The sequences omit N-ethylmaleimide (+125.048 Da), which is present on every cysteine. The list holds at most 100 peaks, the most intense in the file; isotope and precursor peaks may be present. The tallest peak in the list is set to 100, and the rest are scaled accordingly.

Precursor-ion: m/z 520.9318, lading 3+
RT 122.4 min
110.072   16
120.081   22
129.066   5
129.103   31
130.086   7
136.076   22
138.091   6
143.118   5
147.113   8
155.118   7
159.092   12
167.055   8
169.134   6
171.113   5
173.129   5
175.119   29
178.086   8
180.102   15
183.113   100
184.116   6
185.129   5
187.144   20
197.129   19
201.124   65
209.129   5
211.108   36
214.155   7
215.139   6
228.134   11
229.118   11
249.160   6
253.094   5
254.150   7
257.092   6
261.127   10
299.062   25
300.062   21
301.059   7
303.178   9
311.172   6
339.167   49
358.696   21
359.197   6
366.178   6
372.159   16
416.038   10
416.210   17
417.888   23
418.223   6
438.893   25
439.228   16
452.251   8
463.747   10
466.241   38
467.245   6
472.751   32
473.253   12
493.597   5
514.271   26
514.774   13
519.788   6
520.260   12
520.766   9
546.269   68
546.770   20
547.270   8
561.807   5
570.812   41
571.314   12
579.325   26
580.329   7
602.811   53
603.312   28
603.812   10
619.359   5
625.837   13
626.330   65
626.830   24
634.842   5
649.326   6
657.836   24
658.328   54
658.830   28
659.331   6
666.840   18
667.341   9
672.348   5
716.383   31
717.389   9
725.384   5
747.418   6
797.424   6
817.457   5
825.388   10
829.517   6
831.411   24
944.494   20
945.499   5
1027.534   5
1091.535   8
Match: EVQLM(ox)LDHIYQR, probability 99%
PTMs: oxidation on M5; Formula: C68H109N19O21S; Calculated mass: 1559.7766 Da; Precursor mass error: -1.9 ppm; Explained intensity: 59%; Protein's organism: Drosophila melanogaster
Interpreted peaks:
m/z 175.119: y1
m/z 303.178: y2
m/z 466.241: y3
m/z 579.325: y4
m/z 716.383: y5
m/z 358.696: y5²⁺
m/z 831.411: y6
m/z 416.210: y6²⁺
m/z 944.494: y7
m/z 472.751: y7²⁺
m/z 1091.535: y8
m/z 546.269: y8²⁺
m/z 602.811: y9²⁺
m/z 666.840: y10²⁺
m/z 229.118: b2
m/z 463.747: y7-H2O²⁺
m/z 1027.534: y8-CH4SO
m/z 514.271: y8-CH4SO²⁺
m/z 570.812: y9-CH4SO²⁺
m/z 634.842: y10-CH4SO²⁺
m/z 657.836: y10-H2O²⁺
m/z 658.328: y10-NH3²⁺
m/z 211.108: b2-H2O
m/z 339.167: b3-H2O
m/z 452.251: b4-H2O
m/z 201.124: a2
m/z 228.134: internal VQ
m/z 253.094: internal DH
m/z 261.127: internal LM(ox)
m/z 366.178: internal LDH
m/z 110.072: imm H
m/z 136.076: imm Y
m/z 359.197: y5²⁺ iso1
m/z 467.245: y3 iso1
m/z 473.253: y7²⁺ iso1
m/z 514.774: y8-CH4SO²⁺ iso1
m/z 546.770: y8²⁺ iso1
m/z 547.270: y8²⁺ iso2
m/z 571.314: y9-CH4SO²⁺ iso1
m/z 580.329: y4 iso1
m/z 603.312: y9²⁺ iso1
m/z 603.812: y9²⁺ iso2
m/z 658.830: y10-NH3²⁺ iso1
m/z 659.331: y10-NH3²⁺ iso2
m/z 667.341: y10²⁺ iso1
m/z 717.389: y5 iso1
m/z 945.499: y7 iso1

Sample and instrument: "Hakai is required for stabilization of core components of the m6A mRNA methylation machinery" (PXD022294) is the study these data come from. The sample under study is from Drosophila melanogaster. Experimental condition: strain: S2R+; material: cells; genotype: control knockdown (lacZ dsRNA). Proteins were proteolysed with trypsin. Acquired on Q Exactive Plus with HCD.